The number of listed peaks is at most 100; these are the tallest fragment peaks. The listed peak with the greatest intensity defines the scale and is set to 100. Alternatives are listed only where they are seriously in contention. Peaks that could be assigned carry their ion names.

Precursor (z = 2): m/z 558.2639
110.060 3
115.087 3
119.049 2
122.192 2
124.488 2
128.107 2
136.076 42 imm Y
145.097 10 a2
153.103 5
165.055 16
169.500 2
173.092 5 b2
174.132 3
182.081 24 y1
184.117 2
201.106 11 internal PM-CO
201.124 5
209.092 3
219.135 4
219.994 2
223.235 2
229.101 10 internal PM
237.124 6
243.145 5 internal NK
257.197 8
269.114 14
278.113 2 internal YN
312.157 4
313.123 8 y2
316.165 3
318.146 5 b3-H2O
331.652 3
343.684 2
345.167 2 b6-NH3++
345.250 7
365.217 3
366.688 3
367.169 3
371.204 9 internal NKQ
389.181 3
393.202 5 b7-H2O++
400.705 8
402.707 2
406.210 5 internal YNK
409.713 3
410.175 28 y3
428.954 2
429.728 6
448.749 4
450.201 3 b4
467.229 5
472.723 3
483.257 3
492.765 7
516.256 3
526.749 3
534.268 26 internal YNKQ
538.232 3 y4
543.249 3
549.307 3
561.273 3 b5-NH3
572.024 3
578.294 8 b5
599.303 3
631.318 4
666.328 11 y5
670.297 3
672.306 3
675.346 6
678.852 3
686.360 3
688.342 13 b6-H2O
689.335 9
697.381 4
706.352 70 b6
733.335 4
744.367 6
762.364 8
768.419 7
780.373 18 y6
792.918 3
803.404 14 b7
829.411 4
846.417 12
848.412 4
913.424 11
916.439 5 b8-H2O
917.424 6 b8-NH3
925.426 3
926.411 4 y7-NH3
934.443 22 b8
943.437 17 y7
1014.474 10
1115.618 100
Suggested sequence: ATYNKQPMY, 0.99
Modified residues: none | Elemental formula: C50H74N12O15S | Matched intensity: 51% | From protein: DNA (cytosine-5)-methyltransferase 3A (DNMT3A, Q9Y6K1)

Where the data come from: The sample was obtained from Homo sapiens. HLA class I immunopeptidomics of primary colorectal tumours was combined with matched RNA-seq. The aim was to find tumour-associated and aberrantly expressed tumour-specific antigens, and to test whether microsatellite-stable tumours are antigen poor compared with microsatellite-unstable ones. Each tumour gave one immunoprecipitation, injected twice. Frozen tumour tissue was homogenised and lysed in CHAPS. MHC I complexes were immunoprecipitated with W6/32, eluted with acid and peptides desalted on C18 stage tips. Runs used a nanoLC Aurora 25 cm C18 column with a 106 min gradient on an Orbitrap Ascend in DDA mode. Conditions of this sample: material: primary tumor tissue (colon); clinical group: colorectal adenocarcinoma; extract: HLA class I peptides (W6/32 immunoprecipitation). No enzymatic digestion preceded the measurement of these peptides. Note that the instrument was Orbitrap Ascend.